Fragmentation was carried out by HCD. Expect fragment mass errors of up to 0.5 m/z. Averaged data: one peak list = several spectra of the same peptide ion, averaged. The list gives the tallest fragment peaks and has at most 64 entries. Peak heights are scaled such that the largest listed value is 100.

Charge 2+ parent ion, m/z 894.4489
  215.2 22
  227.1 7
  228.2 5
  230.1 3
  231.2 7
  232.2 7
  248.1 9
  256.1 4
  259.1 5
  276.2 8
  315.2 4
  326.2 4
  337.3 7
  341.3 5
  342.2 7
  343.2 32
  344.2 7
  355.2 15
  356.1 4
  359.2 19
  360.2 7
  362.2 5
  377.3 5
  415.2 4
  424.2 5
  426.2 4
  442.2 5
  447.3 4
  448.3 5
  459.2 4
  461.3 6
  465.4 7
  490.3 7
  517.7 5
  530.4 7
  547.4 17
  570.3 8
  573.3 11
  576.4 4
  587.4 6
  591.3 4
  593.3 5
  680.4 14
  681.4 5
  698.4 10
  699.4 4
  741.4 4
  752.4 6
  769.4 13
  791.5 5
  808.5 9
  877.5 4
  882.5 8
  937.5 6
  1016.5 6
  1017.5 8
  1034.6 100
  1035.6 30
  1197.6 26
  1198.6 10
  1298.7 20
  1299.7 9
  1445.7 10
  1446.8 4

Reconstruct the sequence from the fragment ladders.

A neutral mass of 1786.883 Da follows from the precursor at m/z 894.4489 with charge 2+.

y series, C-terminal residue first, counted from water plus a proton (19.018):
y? 337.3: +318.3 = an unassigned stretch
y? 465.4: +128.1 = K/Q
y? 593.3: +127.9 = K/Q
y? 680.4: +87.1 = S
y? 808.5: +128.1 = K/Q
y? 937.5: +129.0 = E
y? 1034.6: +97.1 = P
y? 1197.6: +163.0 = Y
y? 1298.7: +101.1 = T
y? 1445.7: +147.0 = F
From the end of the y ladder to the whole peptide (MH+): 342.2 = a gap, perhaps R + W

For the b series, read from the N-terminus and start from a proton (1.007):
b2 215.2: +214.2 = a gap, perhaps D + V, or L/I + T
b3 343.2: +128.0 = K/Q
b4 490.3: +147.1 = F
b5 591.3: +101.0 = T

Sequence with mass gaps: [gap 214.2](K/Q)FTYPE(K/Q)S(K/Q)(K/Q)[gap 318.3].

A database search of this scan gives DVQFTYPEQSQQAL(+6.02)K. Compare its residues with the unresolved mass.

214.2 Da is DV, whose residues add up to 214.095.
318.3 Da is AL(+6.02)K, whose residues add up to 318.236.
The peptide's calculated mass is 1786.883 Da.

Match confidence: 0.99
What each peak is: 337.3: y3, 465.4: y4, 593.3: y5, 680.4: y6, 808.5: y7, 937.5: y8, 1034.6: y9, 1197.6: y10, 1298.7: y11, 1445.7: y12, 215.2: b2, 343.2: b3, 490.3: b4, 591.3: b5, 248.1: y2-18, 447.3: y4-18, 448.3: y4-17, 576.4: y5-17, 791.5: y7-17, 1016.5: y9-18, 1017.5: y9-17, 326.2: b3-17, 573.3: b5-18, 315.2: a3, 681.4: y6 isotope, 1035.6: y9 isotope, 1198.6: y10 isotope, 1299.7: y11 isotope, 1446.8: y12 isotope